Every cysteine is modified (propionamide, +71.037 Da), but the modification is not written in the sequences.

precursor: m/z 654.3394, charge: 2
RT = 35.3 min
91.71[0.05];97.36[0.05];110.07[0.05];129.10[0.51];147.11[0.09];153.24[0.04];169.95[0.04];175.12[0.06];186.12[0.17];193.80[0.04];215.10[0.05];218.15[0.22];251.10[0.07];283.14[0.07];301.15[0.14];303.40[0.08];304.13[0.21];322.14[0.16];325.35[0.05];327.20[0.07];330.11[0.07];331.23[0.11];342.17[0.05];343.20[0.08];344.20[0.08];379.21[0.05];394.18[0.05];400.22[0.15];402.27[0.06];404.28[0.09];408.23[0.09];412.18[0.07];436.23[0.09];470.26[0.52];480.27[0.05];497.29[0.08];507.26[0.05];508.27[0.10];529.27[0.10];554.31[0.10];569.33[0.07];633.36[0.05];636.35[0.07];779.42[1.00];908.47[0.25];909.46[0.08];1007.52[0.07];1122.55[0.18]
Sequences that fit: {"GKDVEPQGPPAGR": "99%"}
Calculated mass: 1306.6630 Da
Mass error: +1.0 ppm
Intensity explained: 42%
Protein: WD repeat-containing protein 25 (WDR25, Q64LD2)
Species: Homo sapiens
Precursor neutral mass: 1306.664 Da
Residues whose order the peaks leave open: G1-K2, P6-Q7, P9-G12
Peak annotations: y8 (779.42), y9 (908.47), y11 (1122.55), b2 (186.12), b4 (400.22), b3 (301.15), b5 (529.27), y6 (554.31), y5 (497.29), internal KDV (343.20), y10 (1007.52), internal EPQG (412.18), b3-H2O (283.14), y1 (175.12)

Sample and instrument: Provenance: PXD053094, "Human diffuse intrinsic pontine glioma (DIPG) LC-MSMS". Species: Homo sapiens. The sample: material: anti-Flag immunoprecipitate from whole-cell lysate; extract: Flag affinity pull-down, SDS-PAGE gel bands. The proteins underwent trypsin digestion. Mass spectrometer Q Exactive HF, fragmentation HCD.